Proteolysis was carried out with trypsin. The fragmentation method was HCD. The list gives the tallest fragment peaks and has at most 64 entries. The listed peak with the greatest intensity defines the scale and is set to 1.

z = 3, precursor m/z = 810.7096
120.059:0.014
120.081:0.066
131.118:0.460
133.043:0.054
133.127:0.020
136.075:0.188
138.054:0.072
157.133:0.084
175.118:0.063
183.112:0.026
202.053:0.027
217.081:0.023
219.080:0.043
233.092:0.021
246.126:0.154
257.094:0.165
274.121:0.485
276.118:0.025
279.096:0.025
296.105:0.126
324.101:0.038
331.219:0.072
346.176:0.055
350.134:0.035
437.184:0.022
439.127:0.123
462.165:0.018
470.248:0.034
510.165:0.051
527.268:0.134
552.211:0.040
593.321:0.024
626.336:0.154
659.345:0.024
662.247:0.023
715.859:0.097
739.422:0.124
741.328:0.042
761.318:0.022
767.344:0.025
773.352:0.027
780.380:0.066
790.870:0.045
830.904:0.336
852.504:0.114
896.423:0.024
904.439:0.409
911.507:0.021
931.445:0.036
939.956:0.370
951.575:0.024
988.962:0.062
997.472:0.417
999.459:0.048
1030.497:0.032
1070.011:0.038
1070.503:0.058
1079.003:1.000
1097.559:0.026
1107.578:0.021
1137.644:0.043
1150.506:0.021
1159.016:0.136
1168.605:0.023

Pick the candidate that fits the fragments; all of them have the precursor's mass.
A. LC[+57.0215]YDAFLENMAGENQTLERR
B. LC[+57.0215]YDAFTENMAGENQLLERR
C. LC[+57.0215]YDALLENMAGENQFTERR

Which one? B, LC[+57.0215]YDAFTENMAGENQLLERR. In terms of matched b and y ions, the counts are 11 for A, 14 for B and 10 for C.

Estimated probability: 99%
Fragment ions: 175.118: y1, 331.219: y2, 593.321: y10++, 715.859: y12++, 780.380: y13++, 830.904: y14++, 904.439: y15++, 939.956: y16++, 997.472: y17++, 1079.003: y18++, 1159.016: y19++, 274.121: b2, 437.184: b3, 552.211: b4, 911.507: y7-NH3, 1097.559: y9-NH3, 1168.605: y10-NH3, 931.445: y16-NH3++, 988.962: y17-NH3++, 1150.506: y19-NH3++, 246.126: a2, 279.096: YD internal, 296.105: C[+57.0215]Y-CO internal, 324.101: C[+57.0215]Y internal, 350.134: YDA internal, 439.127: C[+57.0215]YD internal, 510.165: C[+57.0215]YDA internal, 120.081: Imm-F, 133.043: Imm-C(cam), 136.075: Imm-Y